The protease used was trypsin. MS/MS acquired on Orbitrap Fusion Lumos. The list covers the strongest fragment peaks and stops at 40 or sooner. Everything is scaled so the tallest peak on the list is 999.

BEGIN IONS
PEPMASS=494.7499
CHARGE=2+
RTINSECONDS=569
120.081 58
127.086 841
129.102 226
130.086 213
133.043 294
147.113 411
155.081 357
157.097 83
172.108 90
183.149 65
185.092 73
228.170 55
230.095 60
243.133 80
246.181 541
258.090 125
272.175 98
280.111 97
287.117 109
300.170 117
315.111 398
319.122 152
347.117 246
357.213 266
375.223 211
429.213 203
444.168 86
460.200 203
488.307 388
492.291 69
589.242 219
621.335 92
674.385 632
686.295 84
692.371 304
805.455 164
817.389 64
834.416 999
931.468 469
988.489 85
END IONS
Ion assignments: 147.113 -> y1; 246.181 -> y2; 375.223 -> y3; 488.307 -> y4; 674.385 -> y5; 834.416 -> y6; 931.468 -> y7; 155.081 -> b2; 315.111 -> b3; 129.102 -> y1-H2O; 130.086 -> y1-NH3; 228.170 -> y2-H2O; 357.213 -> y3-H2O; 817.389 -> y6-NH3; 127.086 -> a2; 287.117 -> a3; 988.489 -> precursor; 230.095 -> int PC(cam)-CO; 243.133 -> int LE; 258.090 -> int PC(cam); 272.175 -> int WL-CO; 300.170 -> int WL; 319.122 -> int C(cam)W-CO; 347.117 -> int C(cam)W; 429.213 -> int WLE; 444.168 -> int PC(cam)W; 460.200 -> int C(cam)WL; 589.242 -> int C(cam)WLE; 686.295 -> int PC(cam)WLE; 133.043 -> immonium C(cam)
Hits:
  GPC(cam)WLEVK: 0.99
Modifications: carbamidomethylation on C3
Chemical formula: C45H69N11O12S
Calculated monoisotopic mass: 987.4848 Da
Precursor error: +0.5 ppm
Share of listed intensity explained: 88%
Bond coverage: 7 of 7
Precursor neutral mass: 987.485 Da
Order taken from the database: none